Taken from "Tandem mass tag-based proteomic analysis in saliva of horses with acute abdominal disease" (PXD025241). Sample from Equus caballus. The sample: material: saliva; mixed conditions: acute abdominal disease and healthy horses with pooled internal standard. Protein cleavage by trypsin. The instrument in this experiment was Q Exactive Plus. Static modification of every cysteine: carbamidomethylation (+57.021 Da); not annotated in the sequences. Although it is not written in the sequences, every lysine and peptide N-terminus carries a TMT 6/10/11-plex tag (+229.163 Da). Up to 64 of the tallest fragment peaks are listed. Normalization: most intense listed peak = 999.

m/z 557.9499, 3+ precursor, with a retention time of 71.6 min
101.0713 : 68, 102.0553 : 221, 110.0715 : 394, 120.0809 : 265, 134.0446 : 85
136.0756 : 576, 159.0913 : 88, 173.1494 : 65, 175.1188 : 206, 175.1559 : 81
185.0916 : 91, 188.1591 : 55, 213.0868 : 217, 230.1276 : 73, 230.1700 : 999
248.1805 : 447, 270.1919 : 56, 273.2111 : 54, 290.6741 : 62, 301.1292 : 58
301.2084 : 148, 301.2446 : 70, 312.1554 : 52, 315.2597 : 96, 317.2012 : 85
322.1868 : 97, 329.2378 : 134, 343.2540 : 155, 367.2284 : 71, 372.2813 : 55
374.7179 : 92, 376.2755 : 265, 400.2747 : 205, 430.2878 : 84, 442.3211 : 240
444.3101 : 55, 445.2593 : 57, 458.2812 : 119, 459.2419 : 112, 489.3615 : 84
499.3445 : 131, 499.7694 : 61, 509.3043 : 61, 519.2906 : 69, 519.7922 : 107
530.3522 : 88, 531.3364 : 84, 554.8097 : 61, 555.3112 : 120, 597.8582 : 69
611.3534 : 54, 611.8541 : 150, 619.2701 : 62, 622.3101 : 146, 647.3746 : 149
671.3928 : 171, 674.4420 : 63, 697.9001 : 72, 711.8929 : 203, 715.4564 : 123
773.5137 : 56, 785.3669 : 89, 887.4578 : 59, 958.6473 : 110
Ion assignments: 175.1188 y1 +R, 322.1868 y2 +F, 459.2419 y3 +H, 230.1276 y3++, 622.3101 y4 +Y, 785.3669 y5 +Y, 301.2084 b1 +A, 400.2747 b2 +V, 499.3445 b3 +V, 671.3928 b5 +GD, 887.4578 b7 +SE, 273.2111 a1, 372.2813 a2, 102.0553 Imm-E, 110.0715 Imm-H, 120.0809 Imm-F, 136.0756 Imm-Y, 230.1700 whole tag
Matches:
* AVVGDSEYYHFR [0.99]
Modifications: only the fixed ones | Intensity explained: 45% | Bonds covered: 9 of 11 | Observed mass: 1670.828 Da | Residues the ladder does not order: G4-D5, S6-E7